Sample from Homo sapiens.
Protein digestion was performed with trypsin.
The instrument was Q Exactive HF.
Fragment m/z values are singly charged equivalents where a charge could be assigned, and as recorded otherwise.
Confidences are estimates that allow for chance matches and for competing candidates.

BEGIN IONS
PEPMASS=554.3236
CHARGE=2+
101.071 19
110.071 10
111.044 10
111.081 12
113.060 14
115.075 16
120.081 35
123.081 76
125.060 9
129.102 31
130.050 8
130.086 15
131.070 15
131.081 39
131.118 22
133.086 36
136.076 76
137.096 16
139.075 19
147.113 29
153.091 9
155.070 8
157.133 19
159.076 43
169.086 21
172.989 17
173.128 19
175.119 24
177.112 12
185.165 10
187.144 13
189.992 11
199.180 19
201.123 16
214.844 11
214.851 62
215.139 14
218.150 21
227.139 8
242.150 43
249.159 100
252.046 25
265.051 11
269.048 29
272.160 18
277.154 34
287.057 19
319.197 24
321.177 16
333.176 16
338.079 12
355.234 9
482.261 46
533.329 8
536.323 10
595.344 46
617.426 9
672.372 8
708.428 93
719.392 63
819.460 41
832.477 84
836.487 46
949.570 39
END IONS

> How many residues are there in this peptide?
It contains 10 residues.

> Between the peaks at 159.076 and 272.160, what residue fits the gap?
Measured gap 113.084 versus residue mass 113.084: a match to leucine or isoleucine (L/I).

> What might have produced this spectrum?
1. SALQLLYTAK - near certain

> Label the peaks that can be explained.
101.071 is Q immonium; 129.102 is y1-H2O; 130.086 is y1-NH3; 131.081 is a2; 136.076 is Y immonium; 147.113 is y1; 159.076 is b2; 201.123 is y2-NH3; 218.150 is y2; 272.160 is b3; 319.197 is y3; 355.234 is int(LQL); 482.261 is y4; 595.344 is y5; 708.428 is y6; 819.460 is y7-NH3; 836.487 is y7; 949.570 is y8